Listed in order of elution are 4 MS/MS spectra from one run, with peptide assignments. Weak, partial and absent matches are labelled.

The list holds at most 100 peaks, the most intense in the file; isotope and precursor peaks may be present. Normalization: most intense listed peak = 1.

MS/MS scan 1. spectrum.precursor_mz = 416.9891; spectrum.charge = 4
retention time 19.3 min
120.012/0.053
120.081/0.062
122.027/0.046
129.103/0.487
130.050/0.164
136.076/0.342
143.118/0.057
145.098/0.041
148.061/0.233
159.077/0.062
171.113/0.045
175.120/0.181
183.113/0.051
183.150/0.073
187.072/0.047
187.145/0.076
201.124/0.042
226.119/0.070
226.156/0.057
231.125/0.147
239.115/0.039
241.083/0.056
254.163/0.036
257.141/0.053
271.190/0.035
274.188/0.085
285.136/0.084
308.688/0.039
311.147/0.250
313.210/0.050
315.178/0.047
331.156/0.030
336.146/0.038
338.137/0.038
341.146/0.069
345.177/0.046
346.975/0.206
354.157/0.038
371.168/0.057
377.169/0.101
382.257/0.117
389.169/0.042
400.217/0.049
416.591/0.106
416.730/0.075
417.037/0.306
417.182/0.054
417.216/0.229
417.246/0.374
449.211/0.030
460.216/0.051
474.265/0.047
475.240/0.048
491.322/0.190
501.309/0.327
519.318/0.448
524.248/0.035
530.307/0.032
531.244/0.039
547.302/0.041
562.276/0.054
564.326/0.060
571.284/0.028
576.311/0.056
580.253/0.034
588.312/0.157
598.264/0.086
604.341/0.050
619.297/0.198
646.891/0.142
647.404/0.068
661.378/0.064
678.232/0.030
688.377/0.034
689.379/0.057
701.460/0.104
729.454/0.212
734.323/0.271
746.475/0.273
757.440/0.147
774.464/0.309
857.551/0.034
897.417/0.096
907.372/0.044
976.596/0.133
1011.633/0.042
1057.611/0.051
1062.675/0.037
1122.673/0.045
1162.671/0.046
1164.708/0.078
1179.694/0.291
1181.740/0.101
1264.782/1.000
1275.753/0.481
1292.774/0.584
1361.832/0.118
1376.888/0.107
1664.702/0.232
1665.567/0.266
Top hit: RPKHPIKHQGLPQE
How sure: almost certain
Modified residues: none
Theoretical neutral mass: 1663.9271 Da
Source protein: Alpha-S1-casein (CSN1S1, P02662)
Location: 16-29
Annotated peaks:
- y1+, 148.061
- b2+, 254.163
- b3+, 382.257
- b4+, 519.318
- b5++, 308.688
- b6+, 729.454
- b7+, 857.551
- b9+, 1122.673
- b10+, 1179.694
- b11+, 1292.774
- b11++, 646.891
- y1-H2O+, 130.050
- b4-H2O+, 501.309
- b8-H2O+, 976.596
- b10-NH3+, 1162.671
- b11-NH3+, 1275.753
- a4+, 491.322
- a6+, 701.460
- a11+, 1264.782
- int. PIKHQG, 661.378

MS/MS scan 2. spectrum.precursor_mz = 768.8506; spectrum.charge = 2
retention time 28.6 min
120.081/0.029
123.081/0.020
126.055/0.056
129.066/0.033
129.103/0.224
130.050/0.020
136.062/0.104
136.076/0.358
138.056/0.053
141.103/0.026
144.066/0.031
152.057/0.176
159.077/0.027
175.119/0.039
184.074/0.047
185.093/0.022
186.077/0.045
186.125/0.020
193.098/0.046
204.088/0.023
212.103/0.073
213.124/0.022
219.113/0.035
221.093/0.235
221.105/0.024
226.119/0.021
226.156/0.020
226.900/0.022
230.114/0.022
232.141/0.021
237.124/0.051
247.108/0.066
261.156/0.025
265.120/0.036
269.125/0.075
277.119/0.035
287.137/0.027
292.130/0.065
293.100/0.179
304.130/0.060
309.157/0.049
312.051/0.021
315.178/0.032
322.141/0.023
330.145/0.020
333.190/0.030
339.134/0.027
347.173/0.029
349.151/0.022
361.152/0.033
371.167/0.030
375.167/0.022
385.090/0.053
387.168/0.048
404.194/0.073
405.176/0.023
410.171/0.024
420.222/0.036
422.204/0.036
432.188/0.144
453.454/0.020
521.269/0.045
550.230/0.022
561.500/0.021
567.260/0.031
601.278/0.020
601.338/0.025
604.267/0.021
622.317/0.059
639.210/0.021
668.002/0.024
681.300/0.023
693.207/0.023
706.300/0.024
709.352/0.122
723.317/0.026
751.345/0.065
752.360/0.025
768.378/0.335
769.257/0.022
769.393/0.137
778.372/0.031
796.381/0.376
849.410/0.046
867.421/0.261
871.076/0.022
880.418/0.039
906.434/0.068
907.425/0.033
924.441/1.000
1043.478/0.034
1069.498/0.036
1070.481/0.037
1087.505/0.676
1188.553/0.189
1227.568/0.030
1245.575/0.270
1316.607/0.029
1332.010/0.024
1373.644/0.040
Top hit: YGAGTYGASSTTSTGR
How sure: almost certain
Modified residues: none
Theoretical neutral mass: 1535.6852 Da
Source protein: Probable ATP-dependent RNA helicase DDX17 (DDX17, Q92841)
Location: 655-670
Annotated peaks:
- y1+, 175.119
- y2+, 232.141
- y3+, 333.190
- y4+, 420.222
- y5+, 521.269
- y6+, 622.317
- y7+, 709.352
- y8+, 796.381
- y9+, 867.421
- y10+, 924.441
- y11+, 1087.505
- y12+, 1188.553
- y13+, 1245.575
- y14+, 1316.607
- y15+, 1373.644
- b2+, 221.093
- b3+, 292.130
- b4+, 349.151
- y3-H2O+, 315.178
- y8-H2O+, 778.372
- y9-H2O+, 849.410
- y10-H2O+, 906.434
- y11-H2O+, 1069.498
- y11-NH3+, 1070.481
- y13-H2O+, 1227.568
- b5-H2O+, 432.188
- b8-H2O+, 723.317
- a2+, 193.098
- int. GA, 129.066
- int. GT, 159.077
- int. AGT-H2O, 212.103
- int. AGT, 230.114
- int. TY-CO, 237.124
- int. TY-H2O, 247.108
- int. TY, 265.120
- int. GAGT, 287.137
- int. GTY-H2O, 304.130
- int. GTY, 322.141
- imm(Y), 136.076

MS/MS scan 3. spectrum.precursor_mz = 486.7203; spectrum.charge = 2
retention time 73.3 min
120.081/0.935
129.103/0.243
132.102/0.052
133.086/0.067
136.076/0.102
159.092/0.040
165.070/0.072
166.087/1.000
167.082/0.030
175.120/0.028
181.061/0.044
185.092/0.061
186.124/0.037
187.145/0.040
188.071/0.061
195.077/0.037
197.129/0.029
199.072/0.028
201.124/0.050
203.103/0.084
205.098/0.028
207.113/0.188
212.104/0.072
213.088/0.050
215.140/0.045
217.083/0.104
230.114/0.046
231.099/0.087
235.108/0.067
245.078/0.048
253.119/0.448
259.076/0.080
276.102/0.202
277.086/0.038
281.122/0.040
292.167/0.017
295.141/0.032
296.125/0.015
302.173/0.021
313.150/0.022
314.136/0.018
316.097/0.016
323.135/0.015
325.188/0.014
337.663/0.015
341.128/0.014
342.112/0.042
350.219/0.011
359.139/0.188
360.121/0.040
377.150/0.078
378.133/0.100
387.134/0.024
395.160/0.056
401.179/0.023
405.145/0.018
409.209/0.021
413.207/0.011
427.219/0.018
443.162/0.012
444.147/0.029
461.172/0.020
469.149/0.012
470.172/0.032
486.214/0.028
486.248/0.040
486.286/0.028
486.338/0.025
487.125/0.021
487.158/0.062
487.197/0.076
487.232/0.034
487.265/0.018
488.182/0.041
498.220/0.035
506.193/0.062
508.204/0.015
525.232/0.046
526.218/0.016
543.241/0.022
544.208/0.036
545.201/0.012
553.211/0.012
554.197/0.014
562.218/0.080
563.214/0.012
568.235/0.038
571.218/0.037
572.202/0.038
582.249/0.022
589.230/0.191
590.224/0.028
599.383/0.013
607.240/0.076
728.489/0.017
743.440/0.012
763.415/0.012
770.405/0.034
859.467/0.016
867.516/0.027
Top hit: TEM(ox)QTISF
How sure: highly likely
Modified residues: oxidation on M3
Theoretical neutral mass: 971.4270 Da
Source protein: Collagen alpha-3(VI) chain (COL6A3, P12111)
Location: 1173-1180
Annotated peaks:
- y1+, 166.087
- y2+, 253.119
- b2+, 231.099
- b3+, 378.133
- b4+, 506.193
- b5+, 607.240
- y2-H2O+, 235.108
- b2-H2O+, 213.088
- b3-CH4SO+, 314.136
- b3-H2O+, 360.121
- b5-CH4SO+, 543.241
- b5-H2O+, 589.230
- a2+, 203.103
- int. TI-CO, 187.145
- int. TI-H2O, 197.129
- int. IS, 201.124
- int. QT-H2O, 212.104
- int. TI, 215.140
- int. QT, 230.114
- int. EM(ox)-H2O, 259.076
- int. M(ox)Q, 276.102
- int. EM(ox), 277.086
- int. TIS, 302.173
- int. M(ox)QT-H2O, 359.139
- int. M(ox)QT, 377.150
- int. EM(ox)Q-H2O, 387.134
- int. EM(ox)Q, 405.145
- imm(F), 120.081

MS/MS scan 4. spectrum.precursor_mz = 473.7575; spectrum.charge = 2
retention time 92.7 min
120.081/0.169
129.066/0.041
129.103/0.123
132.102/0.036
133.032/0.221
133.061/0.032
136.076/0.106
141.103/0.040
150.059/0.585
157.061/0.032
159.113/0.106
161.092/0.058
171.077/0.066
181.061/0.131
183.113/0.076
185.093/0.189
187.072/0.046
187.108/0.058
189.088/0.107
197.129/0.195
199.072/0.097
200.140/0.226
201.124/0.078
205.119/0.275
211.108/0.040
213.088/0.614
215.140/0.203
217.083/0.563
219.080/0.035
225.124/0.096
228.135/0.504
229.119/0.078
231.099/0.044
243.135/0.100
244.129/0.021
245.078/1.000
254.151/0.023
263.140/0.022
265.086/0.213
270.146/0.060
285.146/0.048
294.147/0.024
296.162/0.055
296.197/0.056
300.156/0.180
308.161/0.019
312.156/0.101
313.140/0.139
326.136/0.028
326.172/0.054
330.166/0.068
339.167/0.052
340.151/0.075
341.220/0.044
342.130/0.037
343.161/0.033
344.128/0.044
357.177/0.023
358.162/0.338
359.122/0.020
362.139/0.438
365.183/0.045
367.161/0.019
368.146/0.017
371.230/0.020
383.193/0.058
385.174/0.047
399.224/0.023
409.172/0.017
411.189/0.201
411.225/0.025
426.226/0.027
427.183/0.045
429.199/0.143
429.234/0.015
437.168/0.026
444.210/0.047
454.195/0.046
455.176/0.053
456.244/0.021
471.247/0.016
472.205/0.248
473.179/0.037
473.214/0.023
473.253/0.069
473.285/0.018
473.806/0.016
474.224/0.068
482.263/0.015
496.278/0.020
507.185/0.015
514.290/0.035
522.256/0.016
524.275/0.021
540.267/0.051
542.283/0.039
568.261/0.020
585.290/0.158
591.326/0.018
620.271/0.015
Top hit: unassigned

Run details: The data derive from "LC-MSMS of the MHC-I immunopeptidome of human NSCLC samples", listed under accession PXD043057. The sample comes from Homo sapiens. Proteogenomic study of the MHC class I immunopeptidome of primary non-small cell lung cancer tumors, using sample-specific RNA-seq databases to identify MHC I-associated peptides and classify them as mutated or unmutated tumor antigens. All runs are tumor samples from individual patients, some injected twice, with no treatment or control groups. Recorded for this sample: material: lung tumor tissue; clinical group: non-small cell lung carcinoma; extract: MHC class I immunoprecipitation (W6/32), eluted peptides. Take into account that no protease digestion was applied to these peptides. Acquisition instrument: orbitrap.